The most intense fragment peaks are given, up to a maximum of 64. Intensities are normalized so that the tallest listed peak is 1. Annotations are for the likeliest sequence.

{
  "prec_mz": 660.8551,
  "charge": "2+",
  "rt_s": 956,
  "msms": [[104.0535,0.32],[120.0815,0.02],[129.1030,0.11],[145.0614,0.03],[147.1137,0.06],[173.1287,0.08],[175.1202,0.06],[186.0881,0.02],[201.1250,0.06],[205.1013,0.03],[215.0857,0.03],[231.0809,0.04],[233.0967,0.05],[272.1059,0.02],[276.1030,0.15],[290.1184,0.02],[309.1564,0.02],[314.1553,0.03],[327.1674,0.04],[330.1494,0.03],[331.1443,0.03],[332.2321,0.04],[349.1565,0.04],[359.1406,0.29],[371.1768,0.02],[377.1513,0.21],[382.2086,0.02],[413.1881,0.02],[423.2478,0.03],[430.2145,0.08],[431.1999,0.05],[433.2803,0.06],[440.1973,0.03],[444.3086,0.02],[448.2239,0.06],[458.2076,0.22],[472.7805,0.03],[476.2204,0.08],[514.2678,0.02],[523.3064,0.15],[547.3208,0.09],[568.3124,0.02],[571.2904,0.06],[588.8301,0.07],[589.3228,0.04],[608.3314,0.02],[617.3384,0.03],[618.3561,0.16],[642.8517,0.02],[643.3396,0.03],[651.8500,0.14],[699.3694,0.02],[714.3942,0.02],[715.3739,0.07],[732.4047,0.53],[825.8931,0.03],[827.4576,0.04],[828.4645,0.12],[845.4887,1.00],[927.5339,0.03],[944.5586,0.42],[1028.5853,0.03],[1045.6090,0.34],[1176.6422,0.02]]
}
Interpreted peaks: 147.1137 y1 +K, 332.2321 y3 +GK, 433.2803 y4 +T, 547.3208 y5 +N, 618.3561 y6 +A, 732.4047 y7 +N, 845.4887 y8 +L, 423.2478 y8 2+, 944.5586 y9 +V, 472.7805 y9 2+, 1045.6090 y10 +T, 523.3064 y10 2+, 1176.6422 y11 +M, 588.8301 y11 2+, 617.3384 y12 2+ +G, 145.0614 b2 +SG, 276.1030 b3 +M, 377.1513 b4 +T, 476.2204 b5 +V, 129.1030 y1-H2O, 714.3942 y7-H2O, 715.3739 y7-NH3, 828.4645 y8-NH3, 927.5339 y9-NH3, 1028.5853 y10-NH3, 608.3314 y12-H2O 2+, 359.1406 b4-H2O, 458.2076 b5-H2O, 571.2904 b6-H2O, 349.1565 a4, 448.2239 a5, 651.8500 prec-H2O 2+, 173.1287 internal-TV-CO, 186.0881 internal-NA, 201.1250 internal-TV, 205.1013 internal-MT-CO, 215.0857 internal-MT-H2O, 233.0967 internal-MT, 272.1059 internal-GMT-H2O, 290.1184 internal-GMT, 104.0535 immonium M
Leading candidate: SGMTVLNANTGKK
Confidence: confident, 99%
PTMs: none | Calculated mass: 1319.6867 Da | Mass error: +6.7 ppm | Explained intensity: 88% | Bonds covered: 11 of 12 | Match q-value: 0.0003 | Protein match: Elongation factor G (fusA, A0A4P6HNU5) | Residues: 338-350 | Observed mass: 1319.696 Da | Cleavage: one end was not made by the enzyme

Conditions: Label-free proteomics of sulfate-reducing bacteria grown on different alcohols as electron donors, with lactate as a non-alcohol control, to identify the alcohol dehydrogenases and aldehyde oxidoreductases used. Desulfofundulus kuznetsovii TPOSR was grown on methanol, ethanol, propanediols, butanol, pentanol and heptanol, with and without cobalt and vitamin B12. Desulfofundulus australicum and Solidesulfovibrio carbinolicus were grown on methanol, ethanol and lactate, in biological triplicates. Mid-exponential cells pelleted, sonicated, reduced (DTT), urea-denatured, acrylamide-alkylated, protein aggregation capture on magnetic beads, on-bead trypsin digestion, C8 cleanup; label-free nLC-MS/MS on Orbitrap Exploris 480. Conditions of this sample: material: cells; genotype: wild type; treatment: electron donor: ethanol; dose: 20 mM; medium: sulfate basal medium with cobalt and vitamin B12; time: mid-exponential phase. Digestion: trypsin. Tandem mass spectra were obtained on Orbitrap Exploris 480 by means of HCD fragmentation.